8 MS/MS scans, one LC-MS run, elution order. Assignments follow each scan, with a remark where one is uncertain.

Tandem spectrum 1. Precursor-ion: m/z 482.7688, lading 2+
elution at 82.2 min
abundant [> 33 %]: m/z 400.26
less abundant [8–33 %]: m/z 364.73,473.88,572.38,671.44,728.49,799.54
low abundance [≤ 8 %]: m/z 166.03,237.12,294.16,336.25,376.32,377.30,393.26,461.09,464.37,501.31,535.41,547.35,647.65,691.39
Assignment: [TMT6plex]-EAAAVGAF
Posterior probability: 0.99
Explained peaks:
m/z 166.03: y1
m/z 237.12: y2
m/z 294.16: y3
m/z 393.26: y4
m/z 473.88: parent-18^2
m/z 501.31: b3
m/z 572.38: b4
m/z 671.44: b5
m/z 728.49: b6
m/z 799.54: b7

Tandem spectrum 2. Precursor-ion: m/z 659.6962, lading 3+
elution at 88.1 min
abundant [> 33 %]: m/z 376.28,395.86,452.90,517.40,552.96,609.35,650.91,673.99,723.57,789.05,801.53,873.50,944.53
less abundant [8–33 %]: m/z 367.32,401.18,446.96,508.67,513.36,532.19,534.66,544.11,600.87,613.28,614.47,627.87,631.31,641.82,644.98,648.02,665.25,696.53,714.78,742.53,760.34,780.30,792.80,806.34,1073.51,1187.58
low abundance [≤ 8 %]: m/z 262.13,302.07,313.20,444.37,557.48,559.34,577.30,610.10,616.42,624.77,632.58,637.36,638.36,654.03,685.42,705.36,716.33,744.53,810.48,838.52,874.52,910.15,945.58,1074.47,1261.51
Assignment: GDEVMVELAENGK[TMT6plex]K[TMT6plex]
Posterior probability: 0.99
Explained peaks:
m/z 302.07: b3
m/z 367.32: y2^2
m/z 376.28: y1
m/z 395.86: y3^2
m/z 401.18: b4
m/z 452.90: y4^2
m/z 517.40: y5^2
m/z 532.19: b5
m/z 552.96: y6^2
m/z 600.87: y7-17^2 or y7-18^2
m/z 609.35: y7^2
m/z 613.28: b6-18
m/z 631.31: b6
m/z 673.99: y8^2
m/z 723.57: y9^2
m/z 760.34: b7
m/z 789.05: y10^2
m/z 801.53: b13^2
m/z 838.52: y11^2
m/z 873.50: b8
m/z 874.52: b8+i
m/z 944.53: b9
m/z 945.58: b9+i
m/z 1073.51: b10
m/z 1074.47: b10+i
m/z 1187.58: b11

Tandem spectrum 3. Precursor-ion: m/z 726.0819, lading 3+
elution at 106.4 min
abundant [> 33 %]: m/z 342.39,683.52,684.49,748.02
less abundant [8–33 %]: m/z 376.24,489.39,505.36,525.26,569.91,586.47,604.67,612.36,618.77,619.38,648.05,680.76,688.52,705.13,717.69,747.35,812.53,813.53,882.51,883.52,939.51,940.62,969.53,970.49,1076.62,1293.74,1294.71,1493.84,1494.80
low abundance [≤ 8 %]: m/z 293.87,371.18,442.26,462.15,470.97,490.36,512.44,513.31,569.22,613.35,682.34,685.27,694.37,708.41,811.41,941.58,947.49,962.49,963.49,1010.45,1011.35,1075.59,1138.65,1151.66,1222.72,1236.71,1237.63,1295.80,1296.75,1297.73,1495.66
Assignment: [TMT6plex]-TYSTTVSPAVQEPPLK[TMT6plex]
Posterior probability: 0.99
Explained peaks:
m/z 293.87: y3^2
m/z 342.39: y4^2
m/z 376.24: y1
m/z 470.97: y6^2
m/z 489.39: y2
m/z 525.26: b8-18^2 or b8-17^2
m/z 586.47: y3
m/z 604.67: y9^2
m/z 618.77: b10^2
m/z 648.05: y10^2
m/z 682.34: b4
m/z 683.52: y4
m/z 684.49: y4+i
m/z 688.52: y11-18^2
m/z 747.35: b12^2
m/z 748.02: y12^2
m/z 812.53: y5
m/z 813.53: y5+i
m/z 882.51: b6
m/z 883.52: b6+i
m/z 940.62: y6
m/z 969.53: b7
m/z 1236.71: b10
m/z 1493.84: b12
m/z 1494.80: y12
m/z 1495.66: y12+i

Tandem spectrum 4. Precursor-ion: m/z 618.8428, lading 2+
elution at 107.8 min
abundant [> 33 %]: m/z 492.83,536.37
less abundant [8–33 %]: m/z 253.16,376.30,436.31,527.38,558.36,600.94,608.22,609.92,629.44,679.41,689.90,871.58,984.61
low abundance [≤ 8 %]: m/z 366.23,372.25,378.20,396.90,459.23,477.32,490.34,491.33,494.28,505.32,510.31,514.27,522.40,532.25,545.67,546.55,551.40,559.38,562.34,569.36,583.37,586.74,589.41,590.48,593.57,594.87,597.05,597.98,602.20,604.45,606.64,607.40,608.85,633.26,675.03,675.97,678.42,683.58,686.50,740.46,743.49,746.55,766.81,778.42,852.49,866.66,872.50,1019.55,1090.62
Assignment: [TMT6plex]-TQVAGGQLSF
Posterior probability: 0.99
Explained peaks:
m/z 253.16: y2
m/z 366.23: y3
m/z 459.23: b2
m/z 477.32: y4-17
m/z 494.28: y4
m/z 551.40: y5
m/z 558.36: b3
m/z 559.38: b3+i
m/z 608.22: y6
m/z 609.92: parent-18^2
m/z 629.44: b4
m/z 679.41: y7
m/z 686.50: b5
m/z 743.49: b6
m/z 778.42: y8
m/z 871.58: b7
m/z 872.50: b7+i
m/z 984.61: b8

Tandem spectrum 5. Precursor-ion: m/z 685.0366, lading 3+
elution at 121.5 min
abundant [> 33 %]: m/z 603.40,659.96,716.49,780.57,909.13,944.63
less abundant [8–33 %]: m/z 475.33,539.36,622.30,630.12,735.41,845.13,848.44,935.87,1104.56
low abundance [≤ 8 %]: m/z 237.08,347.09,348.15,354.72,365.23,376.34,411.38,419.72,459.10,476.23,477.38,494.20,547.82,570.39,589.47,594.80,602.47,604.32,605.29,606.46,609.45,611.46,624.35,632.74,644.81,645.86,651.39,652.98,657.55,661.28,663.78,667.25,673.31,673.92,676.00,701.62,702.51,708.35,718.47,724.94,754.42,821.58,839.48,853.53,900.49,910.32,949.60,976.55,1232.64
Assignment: [TMT6plex]-HLEVLQQQLLQEQAM[Oxidation]
Posterior probability: 0.99
Explained peaks:
m/z 237.08: y2
m/z 354.72: b4^2
m/z 365.23: y3
m/z 411.38: b5^2
m/z 475.33: b6^2
m/z 494.20: y4
m/z 539.36: b7^2
m/z 603.40: b8^2
m/z 609.45: b3
m/z 622.30: y5
m/z 659.96: b9^2
m/z 708.35: b4
m/z 716.49: b10^2
m/z 735.41: y6
m/z 780.57: b11^2
m/z 821.58: b5
m/z 845.13: b12^2
m/z 848.44: y7
m/z 909.13: b13^2
m/z 935.87: b14-18^2 or b14-17^2
m/z 944.63: b14^2
m/z 949.60: b6
m/z 976.55: y8
m/z 1104.56: y9
m/z 1232.64: y10

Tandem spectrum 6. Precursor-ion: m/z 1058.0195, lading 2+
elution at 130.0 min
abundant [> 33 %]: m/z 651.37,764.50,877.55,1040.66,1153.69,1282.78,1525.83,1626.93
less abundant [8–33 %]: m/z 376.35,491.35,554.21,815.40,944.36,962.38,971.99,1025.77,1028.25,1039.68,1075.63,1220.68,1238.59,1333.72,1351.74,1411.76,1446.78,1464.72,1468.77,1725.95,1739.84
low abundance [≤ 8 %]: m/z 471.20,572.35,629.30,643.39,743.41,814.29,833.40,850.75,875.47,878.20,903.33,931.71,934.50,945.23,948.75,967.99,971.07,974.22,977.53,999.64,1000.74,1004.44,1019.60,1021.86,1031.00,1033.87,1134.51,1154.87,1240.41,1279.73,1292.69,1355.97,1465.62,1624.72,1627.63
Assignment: TAGC[Carbamidomethyl]VTGGEEIYLLC[Carbamidomethyl]DK[TMT6plex]
Posterior probability: 0.99
Explained peaks:
m/z 376.35: y1
m/z 471.20: b5-18
m/z 491.35: y2
m/z 572.35: b6-18
m/z 629.30: b7-18
m/z 651.37: y3
m/z 764.50: y4
m/z 815.40: b9-18
m/z 833.40: b9
m/z 877.55: y5
m/z 944.36: b10-18
m/z 945.23: b10-18+i
m/z 962.38: b10
m/z 971.99: y15^2
m/z 1040.66: y6
m/z 1075.63: b11
m/z 1153.69: y7
m/z 1154.87: y7+i
m/z 1220.68: b12-18
m/z 1238.59: b12
m/z 1282.78: y8
m/z 1333.72: b13-18
m/z 1351.74: b13
m/z 1411.76: y9
m/z 1446.78: b14-18
m/z 1464.72: b14
m/z 1465.62: b14+i
m/z 1468.77: y10
m/z 1525.83: y11
m/z 1624.72: b15
m/z 1626.93: y12
m/z 1725.95: y13
m/z 1739.84: b16

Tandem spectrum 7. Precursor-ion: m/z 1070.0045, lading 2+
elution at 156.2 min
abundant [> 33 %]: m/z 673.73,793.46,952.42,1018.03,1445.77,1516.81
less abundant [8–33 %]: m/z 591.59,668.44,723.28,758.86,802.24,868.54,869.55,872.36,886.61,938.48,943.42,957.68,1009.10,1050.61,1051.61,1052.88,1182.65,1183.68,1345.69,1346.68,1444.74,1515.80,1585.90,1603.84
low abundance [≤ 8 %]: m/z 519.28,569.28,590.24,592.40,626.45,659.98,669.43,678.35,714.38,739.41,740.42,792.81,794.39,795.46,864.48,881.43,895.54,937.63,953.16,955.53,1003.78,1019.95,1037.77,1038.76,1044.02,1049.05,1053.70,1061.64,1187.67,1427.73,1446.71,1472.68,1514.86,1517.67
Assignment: [TMT6plex]-DHSVAESLNYVASWNMS
Posterior probability: 0.99
Explained peaks:
m/z 519.28: y4-18
m/z 569.28: b3
m/z 668.44: b4
m/z 669.43: b4+i
m/z 673.73: b10^2
m/z 678.35: y6-17
m/z 739.41: b5
m/z 794.39: y7
m/z 795.46: y7+i
m/z 802.24: b13^2
m/z 868.54: b6
m/z 869.55: b6+i
m/z 937.63: b7-18
m/z 938.48: b7-17
m/z 952.42: b15^2
m/z 955.53: b7
m/z 1050.61: b8-18
m/z 1051.61: b8-18+i
m/z 1182.65: b9
m/z 1345.69: b10
m/z 1427.73: b11-17
m/z 1444.74: b11
m/z 1515.80: b12
m/z 1585.90: b13-17

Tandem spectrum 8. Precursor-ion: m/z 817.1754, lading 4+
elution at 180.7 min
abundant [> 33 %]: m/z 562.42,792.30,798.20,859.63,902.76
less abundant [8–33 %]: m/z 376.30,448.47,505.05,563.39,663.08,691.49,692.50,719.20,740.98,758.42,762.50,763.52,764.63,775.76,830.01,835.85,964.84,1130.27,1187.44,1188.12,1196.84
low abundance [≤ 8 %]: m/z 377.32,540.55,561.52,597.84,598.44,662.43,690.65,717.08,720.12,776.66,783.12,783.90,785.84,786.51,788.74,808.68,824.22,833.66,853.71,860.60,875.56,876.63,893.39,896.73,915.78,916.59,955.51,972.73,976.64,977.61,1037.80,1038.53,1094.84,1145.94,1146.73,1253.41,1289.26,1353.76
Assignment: [TMT6plex]-VDTVNHLADELIN[Deamidated]SGHSDAATIAEWK[TMT6plex]
Posterior probability: 0.50
Other contenders: [TMT6plex]-VDTVN[Deamidated]HLADELINSGHSDAATIAEWK[TMT6plex] (confidence 0.15)
These differ only in where the modification sits.
Explained peaks, assuming the first:
m/z 376.30: y1
m/z 377.32: y1+i
m/z 448.47: b6^2
m/z 505.05: b7^2
m/z 540.55: b8^2
m/z 562.42: y2
m/z 563.39: y2+i
m/z 597.84: b9^2
m/z 662.43: b10^2
m/z 691.49: y3
m/z 692.50: y3+i
m/z 719.20: b11^2
m/z 762.50: y4
m/z 775.76: b12^2
m/z 798.20: b21^3
m/z 835.85: b22^3
m/z 875.56: y5
m/z 876.63: b14^2
m/z 976.64: y6
m/z 1187.44: b21-18^2 or b21-17^2

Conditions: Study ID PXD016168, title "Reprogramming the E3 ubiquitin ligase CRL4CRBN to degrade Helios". Sampled organism(s): Homo sapiens. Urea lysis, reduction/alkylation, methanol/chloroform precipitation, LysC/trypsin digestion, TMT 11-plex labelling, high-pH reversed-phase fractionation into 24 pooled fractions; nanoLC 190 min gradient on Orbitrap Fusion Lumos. Sample conditions: run type: fraction series; strain: Jurkat; material: cells; health: T-cell acute lymphoblastic leukemia cell line; time: 4 hours; tmt channels: vehicle (DMSO) x3, ALV1 1 µM, ALV2 1 µM; fraction: 24. Protein cleavage by trypsin. Data were collected with CID fragmentation on Orbitrap Fusion Lumos. The fragment scans are low resolution (about ±0.5 m/z).